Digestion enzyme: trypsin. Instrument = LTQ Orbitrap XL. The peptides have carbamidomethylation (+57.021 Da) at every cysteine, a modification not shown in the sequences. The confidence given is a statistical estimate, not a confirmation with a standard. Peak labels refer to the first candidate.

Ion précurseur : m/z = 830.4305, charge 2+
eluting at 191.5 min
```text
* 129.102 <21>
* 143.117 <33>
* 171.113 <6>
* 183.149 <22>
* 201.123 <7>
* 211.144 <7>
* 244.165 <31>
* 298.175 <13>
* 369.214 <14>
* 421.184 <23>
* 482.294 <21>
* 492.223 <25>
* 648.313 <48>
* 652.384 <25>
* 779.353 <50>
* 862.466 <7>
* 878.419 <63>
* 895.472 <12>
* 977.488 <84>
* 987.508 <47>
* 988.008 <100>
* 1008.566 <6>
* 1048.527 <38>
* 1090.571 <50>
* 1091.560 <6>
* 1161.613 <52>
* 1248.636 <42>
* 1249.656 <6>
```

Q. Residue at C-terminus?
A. Lysine, written K.

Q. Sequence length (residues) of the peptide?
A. 17 residues in total.

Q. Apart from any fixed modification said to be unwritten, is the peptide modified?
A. Negative.

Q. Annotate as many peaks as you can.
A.
421.184	y4
492.223	y5 +A
648.313	y7 +GV
779.353	y8 +M
878.419	y9 +V
977.488	y10 +V
1090.571	y11 +I
1161.613	y12 +A
1248.636	y13 +S
129.102	y1-H2O
143.117	internal-VA-CO
171.113	internal-VA
183.149	internal-PL-CO
201.123	internal-LS
211.144	internal-PL
298.175	internal-SPL
369.214	internal-PLSA
482.294	internal-PLSAI

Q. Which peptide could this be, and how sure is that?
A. NSPLSAIVVMGVAGCGK
Confidence in the match: 99%
Also possible: none close

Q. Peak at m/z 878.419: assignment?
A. m/z 878.419 is labelled y9, which refers to the last 9 residues (VMGVAGCGK), charge 1+.